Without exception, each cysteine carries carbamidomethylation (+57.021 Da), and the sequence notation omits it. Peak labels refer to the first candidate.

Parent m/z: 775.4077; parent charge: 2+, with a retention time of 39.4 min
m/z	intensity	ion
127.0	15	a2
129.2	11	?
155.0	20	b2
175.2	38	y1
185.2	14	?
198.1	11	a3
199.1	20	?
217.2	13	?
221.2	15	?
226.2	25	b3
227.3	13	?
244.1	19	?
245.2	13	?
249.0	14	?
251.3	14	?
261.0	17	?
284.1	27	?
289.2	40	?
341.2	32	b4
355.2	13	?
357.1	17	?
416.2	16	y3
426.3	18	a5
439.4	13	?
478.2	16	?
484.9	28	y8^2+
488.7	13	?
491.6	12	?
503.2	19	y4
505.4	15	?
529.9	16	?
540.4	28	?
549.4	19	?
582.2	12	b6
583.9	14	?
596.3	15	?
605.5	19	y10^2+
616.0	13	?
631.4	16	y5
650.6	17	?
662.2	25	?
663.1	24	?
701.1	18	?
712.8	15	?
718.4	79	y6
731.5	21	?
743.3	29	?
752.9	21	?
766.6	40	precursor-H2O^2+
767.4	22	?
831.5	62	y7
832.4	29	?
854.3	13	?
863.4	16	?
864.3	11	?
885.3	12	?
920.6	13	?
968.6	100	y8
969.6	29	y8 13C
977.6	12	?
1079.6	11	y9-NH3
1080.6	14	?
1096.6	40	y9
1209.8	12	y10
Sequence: GPADLQHLSQSQLR
Estimated probability: 99%
Explained intensity: 46%
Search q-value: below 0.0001
From protein: 1-deoxy-D-xylulose-5-phosphate synthase (dxs, A0QW19)
Location: 7-20
Protein's organism: Mycolicibacterium smegmatis

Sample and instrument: Sample from Mycolicibacterium smegmatis. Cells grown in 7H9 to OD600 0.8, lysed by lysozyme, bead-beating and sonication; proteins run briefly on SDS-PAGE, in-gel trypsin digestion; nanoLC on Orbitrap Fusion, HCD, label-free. Recorded for this sample: material: whole cells; medium: Middlebrook 7H9; time: mid-exponential phase (OD600 0.8); genotype: nagA deletion mutant. The peptides result from digestion with trypsin. Mass spectrometer used: Orbitrap Fusion. The fragment scans are low resolution (about ±0.5 m/z).